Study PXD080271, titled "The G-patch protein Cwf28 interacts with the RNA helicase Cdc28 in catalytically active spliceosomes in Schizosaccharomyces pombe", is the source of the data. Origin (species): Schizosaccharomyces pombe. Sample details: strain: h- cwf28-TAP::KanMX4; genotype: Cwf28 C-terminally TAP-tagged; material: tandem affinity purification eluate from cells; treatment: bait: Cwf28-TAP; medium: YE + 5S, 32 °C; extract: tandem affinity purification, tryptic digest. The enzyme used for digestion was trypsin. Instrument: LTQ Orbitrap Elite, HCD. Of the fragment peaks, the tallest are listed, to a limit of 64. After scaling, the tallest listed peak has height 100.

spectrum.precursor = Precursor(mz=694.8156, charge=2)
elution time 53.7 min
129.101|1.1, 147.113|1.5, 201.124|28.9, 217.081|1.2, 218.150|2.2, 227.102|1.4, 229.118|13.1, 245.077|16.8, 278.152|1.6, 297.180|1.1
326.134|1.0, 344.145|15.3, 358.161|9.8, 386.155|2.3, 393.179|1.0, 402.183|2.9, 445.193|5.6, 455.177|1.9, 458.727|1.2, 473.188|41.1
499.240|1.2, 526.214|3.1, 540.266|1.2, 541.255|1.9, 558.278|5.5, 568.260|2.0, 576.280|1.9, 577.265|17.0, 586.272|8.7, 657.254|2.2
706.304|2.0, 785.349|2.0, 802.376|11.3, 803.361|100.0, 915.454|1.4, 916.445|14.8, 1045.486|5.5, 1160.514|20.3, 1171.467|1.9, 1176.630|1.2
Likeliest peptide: DIDELPEPSN(+0.98)MK
Confidence: 98%
Monoisotopic mass: 1387.6177 Da | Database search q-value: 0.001 | Source protein: Pre-mRNA-splicing factor cwf28 (cwf28, O43031) | Organism: Schizosaccharomyces pombe | Measured neutral mass: 1387.617 Da | Stretches of unproven order: D1-I2, P8-S9
Identified fragments: [(803.361, "y7"), (473.188, "b4"), (201.124, "a2"), (1160.514, "y10"), (577.265, "y5"), (245.077, "internal-DE"), (344.145, "b3"), (916.445, "y8"), (229.118, "b2"), (358.161, "internal-IDE"), (586.272, "b5"), (445.193, "a4"), (1045.486, "y9"), (558.278, "a5"), (526.214, "internal-PEPSN(+0.98)"), (402.183, "y7^2"), (657.254, "internal-PEPSN(+0.98)M"), (568.260, "b5-H2O"), (785.349, "y7-H2O"), (706.304, "y6"), (455.177, "b4-H2O"), (278.152, "y2"), (147.113, "y1"), (227.102, "internal-PE"), (458.727, "y8^2"), (217.081, "internal-DE-CO"), (129.101, "y1-H2O"), (326.134, "b3-H2O"), (393.179, "y3")]